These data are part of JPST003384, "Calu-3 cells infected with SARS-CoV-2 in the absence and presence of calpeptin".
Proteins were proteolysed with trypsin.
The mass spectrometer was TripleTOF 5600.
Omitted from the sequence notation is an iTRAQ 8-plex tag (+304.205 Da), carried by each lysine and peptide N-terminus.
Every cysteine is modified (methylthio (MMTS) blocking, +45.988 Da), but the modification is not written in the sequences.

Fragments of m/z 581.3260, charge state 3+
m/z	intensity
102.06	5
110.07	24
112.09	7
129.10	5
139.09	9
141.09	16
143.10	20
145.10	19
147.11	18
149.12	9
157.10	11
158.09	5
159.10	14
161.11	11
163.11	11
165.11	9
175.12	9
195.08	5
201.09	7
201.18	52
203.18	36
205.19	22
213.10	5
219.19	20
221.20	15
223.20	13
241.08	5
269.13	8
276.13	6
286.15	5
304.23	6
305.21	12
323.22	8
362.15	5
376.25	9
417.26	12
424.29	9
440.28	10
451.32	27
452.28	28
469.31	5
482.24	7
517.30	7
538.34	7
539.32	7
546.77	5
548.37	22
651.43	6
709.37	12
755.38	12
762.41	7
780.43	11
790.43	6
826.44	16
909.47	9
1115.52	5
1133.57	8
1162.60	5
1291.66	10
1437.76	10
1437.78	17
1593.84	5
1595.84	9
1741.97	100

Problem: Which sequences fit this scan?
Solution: FQEAEERPK
Conf.: secure, 99%

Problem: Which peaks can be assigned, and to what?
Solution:
112.09 → R-NH3 immonium
305.21 → whole tag
417.26 → y4++
424.29 → a1+
451.32 → y1+
452.28 → b1+
517.30 → y6++
548.37 → y2+
709.37 → b3+
762.41 → b4-H2O+
780.43 → b4+
909.47 → b5+
1291.66 → b8+
1741.97 → precursor+

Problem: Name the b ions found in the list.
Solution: b1, b3, b4, b5 and b8.

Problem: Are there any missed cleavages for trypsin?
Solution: There are none.